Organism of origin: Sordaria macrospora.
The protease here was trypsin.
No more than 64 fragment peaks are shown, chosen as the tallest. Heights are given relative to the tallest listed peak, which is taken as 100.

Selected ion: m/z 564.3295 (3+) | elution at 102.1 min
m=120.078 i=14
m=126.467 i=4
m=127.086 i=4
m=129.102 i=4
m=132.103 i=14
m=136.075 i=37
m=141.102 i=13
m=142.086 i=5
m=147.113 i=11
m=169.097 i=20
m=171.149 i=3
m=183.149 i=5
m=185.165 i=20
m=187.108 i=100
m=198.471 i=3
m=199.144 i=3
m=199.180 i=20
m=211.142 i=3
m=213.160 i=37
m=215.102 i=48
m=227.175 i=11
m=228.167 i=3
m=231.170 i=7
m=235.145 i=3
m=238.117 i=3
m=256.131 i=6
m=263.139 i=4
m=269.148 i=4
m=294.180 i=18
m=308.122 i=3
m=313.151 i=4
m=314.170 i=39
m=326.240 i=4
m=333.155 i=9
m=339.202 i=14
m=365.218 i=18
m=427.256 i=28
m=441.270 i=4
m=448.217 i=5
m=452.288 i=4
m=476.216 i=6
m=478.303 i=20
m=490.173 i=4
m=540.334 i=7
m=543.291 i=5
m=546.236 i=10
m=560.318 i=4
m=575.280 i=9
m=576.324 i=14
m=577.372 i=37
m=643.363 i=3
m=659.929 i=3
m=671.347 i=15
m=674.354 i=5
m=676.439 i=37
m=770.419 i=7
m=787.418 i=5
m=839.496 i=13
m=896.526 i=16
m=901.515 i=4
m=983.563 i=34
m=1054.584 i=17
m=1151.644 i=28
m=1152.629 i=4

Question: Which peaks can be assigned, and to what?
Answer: 147.113 -> y1+, 294.180 -> y2+, 365.218 -> y3+, 478.303 -> y4+, 577.372 -> y5+, 676.439 -> y6+, 839.496 -> y7+, 896.526 -> y8+, 983.563 -> y9+, 1054.584 -> y10+, 1151.644 -> y11+, 576.324 -> y11++, 215.102 -> b2+, 314.170 -> b3+, 427.256 -> b4+, 540.334 -> b5+, 129.102 -> y1-H2O+, 187.108 -> a2+, 141.102 -> internal PA-CO, 169.097 -> internal PA, 171.149 -> internal VV-CO, 183.149 -> internal LP-CO, 185.165 -> internal VL-CO, 199.144 -> internal VV, 199.180 -> internal LL-CO, 211.142 -> internal LP, 213.160 -> internal VL, 227.175 -> internal LL, 235.145 -> internal YV-CO, 238.117 -> internal PAS-H2O, 256.131 -> internal PAS, 263.139 -> internal YV, 308.122 -> internal SGY, 313.151 -> internal PASG, 476.216 -> internal PASGY, 575.280 -> internal PASGYV, 120.078 -> imm(F), 136.075 -> imm(Y)

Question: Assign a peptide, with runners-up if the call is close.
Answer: {"DVVLLPASGYVVIAFK": 0.99}

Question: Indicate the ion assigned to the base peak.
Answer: m/z 187.108 is due to a2+, that is, the first 2 residues (DV), charge 1+, minus CO.

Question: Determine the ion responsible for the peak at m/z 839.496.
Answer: m/z 839.496 corresponds to y7+, i.e. the last 7 residues (YVVIAFK), charge 1+.

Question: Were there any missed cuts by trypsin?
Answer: Count: 0.

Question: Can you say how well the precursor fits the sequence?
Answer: Computed m/z 564.3308, giving -2.3 ppm error.